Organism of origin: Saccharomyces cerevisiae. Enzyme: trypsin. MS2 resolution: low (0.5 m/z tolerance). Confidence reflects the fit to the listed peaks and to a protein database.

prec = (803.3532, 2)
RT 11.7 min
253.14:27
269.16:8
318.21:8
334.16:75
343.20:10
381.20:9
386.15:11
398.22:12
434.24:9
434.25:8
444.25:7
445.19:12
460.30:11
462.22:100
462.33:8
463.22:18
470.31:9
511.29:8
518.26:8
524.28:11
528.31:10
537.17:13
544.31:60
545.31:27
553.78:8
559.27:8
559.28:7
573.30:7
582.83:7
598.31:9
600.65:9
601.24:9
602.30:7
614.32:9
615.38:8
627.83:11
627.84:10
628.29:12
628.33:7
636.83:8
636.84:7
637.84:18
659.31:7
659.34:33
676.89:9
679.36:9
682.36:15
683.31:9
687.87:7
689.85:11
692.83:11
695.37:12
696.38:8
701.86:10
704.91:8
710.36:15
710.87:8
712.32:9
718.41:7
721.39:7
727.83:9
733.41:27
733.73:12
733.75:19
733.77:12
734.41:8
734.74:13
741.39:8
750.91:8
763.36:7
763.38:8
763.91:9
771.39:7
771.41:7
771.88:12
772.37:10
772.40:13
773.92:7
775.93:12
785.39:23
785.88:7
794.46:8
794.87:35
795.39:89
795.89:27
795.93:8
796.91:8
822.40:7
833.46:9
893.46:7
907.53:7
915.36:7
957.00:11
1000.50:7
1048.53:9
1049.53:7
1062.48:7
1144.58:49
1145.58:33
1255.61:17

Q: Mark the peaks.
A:
318.21 → y3 +GNK
544.31 → y5 +PE
659.34 → y6 +D
822.40 → y7 +Y
524.28 → y9 2+ +PQ
1144.58 → y10 +P
636.83 → y11 2+ +Q
710.36 → y12 2+ +M[Oxidation]
334.16 → b2 +WM[Oxidation]
462.22 → b3 +Q
559.27 → b4 +P
1062.48 → b8
1255.61 → y11-NH3
444.25 → b3-H2O
445.19 → b3-NH3
434.24 → a3
628.29 → a5
794.46 → p-H2O 2+
545.31 → y5 iso1
1145.58 → y10 iso1

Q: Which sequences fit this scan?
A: WM[Oxidation]QPPQYDPEGNK [very high, 99%]